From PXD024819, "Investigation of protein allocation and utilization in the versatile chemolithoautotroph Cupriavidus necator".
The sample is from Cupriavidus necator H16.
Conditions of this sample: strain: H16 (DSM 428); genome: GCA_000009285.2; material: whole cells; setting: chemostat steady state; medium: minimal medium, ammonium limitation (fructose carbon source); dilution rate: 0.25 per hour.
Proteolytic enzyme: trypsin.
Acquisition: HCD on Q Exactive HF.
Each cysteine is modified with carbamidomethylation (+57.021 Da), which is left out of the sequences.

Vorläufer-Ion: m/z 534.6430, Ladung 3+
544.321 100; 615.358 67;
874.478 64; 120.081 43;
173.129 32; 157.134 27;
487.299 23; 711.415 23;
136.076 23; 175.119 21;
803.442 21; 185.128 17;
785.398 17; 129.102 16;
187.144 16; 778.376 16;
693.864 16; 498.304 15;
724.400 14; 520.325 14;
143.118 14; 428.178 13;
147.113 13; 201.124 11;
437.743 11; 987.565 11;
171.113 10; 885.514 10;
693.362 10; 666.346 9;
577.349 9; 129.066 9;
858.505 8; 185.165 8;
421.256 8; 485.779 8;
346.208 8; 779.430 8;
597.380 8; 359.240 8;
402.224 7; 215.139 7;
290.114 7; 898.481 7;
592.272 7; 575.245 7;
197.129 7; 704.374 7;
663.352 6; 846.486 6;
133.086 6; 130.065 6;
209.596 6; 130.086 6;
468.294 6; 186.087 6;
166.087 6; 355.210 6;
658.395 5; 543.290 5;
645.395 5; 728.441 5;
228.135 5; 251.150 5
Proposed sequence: AVIHVGPEALAGGALAR
ID confidence: confident
Calculated mass: 1600.9049 Da | Share of listed intensity explained: 53% | Bond coverage: 11 of 16 | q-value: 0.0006 | Measured neutral mass: 1600.907 Da | Order not shown by the fragments: A1-V2, I3-H4, P7-E8, G13-A14, L15-A16
Fragment matches:
544.321 100 = y6; 615.358 67 = y7;
874.478 64 = b9; 120.081 43 = unknown;
173.129 32 = unknown; 157.134 27 = internal-AL-CO;
487.299 23 = y5; 711.415 23 = y8-NH3;
136.076 23 = unknown; 175.119 21 = y1;
803.442 21 = b8; 185.128 17 = internal-AL;
785.398 17 = unknown; 129.102 16 = unknown;
187.144 16 = unknown; 778.376 16 = unknown;
693.864 16 = unknown; 498.304 15 = unknown;
724.400 14 = unknown; 520.325 14 = b5;
143.118 14 = a2; 428.178 13 = unknown;
147.113 13 = unknown; 201.124 11 = unknown;
437.743 11 = b9++; 987.565 11 = b10;
171.113 10 = b2; 885.514 10 = unknown;
693.362 10 = unknown; 666.346 9 = unknown;
577.349 9 = b6; 129.066 9 = internal-AG;
858.505 8 = unknown; 185.165 8 = unknown;
421.256 8 = b4; 485.779 8 = unknown;
346.208 8 = unknown; 779.430 8 = unknown;
597.380 8 = unknown; 359.240 8 = y3;
402.224 7 = b8++; 215.139 7 = unknown;
290.114 7 = unknown; 898.481 7 = unknown;
592.272 7 = unknown; 575.245 7 = unknown;
197.129 7 = unknown; 704.374 7 = unknown;
663.352 6 = unknown; 846.486 6 = a9;
133.086 6 = unknown; 130.065 6 = unknown;
209.596 6 = unknown; 130.086 6 = unknown;
468.294 6 = unknown; 186.087 6 = internal-AGG;
166.087 6 = unknown; 355.210 6 = unknown;
658.395 5 = unknown; 543.290 5 = unknown;
645.395 5 = unknown; 728.441 5 = y8;
228.135 5 = unknown; 251.150 5 = internal-IH